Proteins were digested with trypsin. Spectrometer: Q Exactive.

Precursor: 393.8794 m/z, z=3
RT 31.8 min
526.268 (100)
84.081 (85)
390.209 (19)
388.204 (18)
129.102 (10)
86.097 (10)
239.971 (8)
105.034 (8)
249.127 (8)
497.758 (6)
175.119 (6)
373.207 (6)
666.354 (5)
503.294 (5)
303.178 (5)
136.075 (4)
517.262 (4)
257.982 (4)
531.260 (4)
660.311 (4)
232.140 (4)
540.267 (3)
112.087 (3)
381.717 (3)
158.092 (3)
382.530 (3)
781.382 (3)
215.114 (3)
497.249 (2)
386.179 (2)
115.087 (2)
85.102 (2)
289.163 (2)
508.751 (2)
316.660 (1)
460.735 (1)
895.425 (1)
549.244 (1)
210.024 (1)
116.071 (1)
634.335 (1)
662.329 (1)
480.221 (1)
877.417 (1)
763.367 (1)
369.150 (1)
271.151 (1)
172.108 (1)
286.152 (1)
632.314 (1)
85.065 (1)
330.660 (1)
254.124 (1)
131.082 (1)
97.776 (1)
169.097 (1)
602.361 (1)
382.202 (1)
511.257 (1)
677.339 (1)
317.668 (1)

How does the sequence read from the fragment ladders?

Precursor record: m/z 393.8794 | charge 3+ | neutral mass 1178.616 Da.

y series, read from the C-terminus, beginning at water plus a proton (19.018):
y1 175.119: +156.101 = R
y2 232.140: +57.021 = G
y3 303.178: +71.038 = A
y4 390.209: +87.031 = S
y5 503.294: +113.085 = L/I
y6 666.354: +163.060 = Y
y7 781.382: +115.028 = D
Remainder from the last y ion to MH+: 398.24 = a gap of unknown composition

Partial sequence: [398.24 Da]DYLSAGR. I and L are not distinguished.

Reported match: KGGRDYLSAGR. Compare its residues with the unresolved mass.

398.24: KGGR, 398.239 by calculation
Peptide mass: 1178.616 Da (calculated).

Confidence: 99%
Fragment annotation:
84.081: imm. K-NH3
86.097: imm. L/I
112.087: imm. R-NH3
136.075: imm. Y
158.092: y_1-NH3
169.097: b_2-NH3
175.119: y_1
215.114: y_2-NH3
232.140: y_2
249.127: b_5-NH3++
271.151: internal-GGR
286.152: y_3-NH3
303.178: y_3
330.660: b_6-NH3++
386.179: internal-GGRD
388.204: p-NH3+++
390.209: y_4
460.735: y_8-NH3++
497.249: b_5-NH3
497.758: y_9++
503.294: y_5
517.262: y_10-H2O++
526.268: y_10++
660.311: b_6-NH3
666.354: y_6
677.339: b_6
763.367: y_7-H2O
781.382: y_7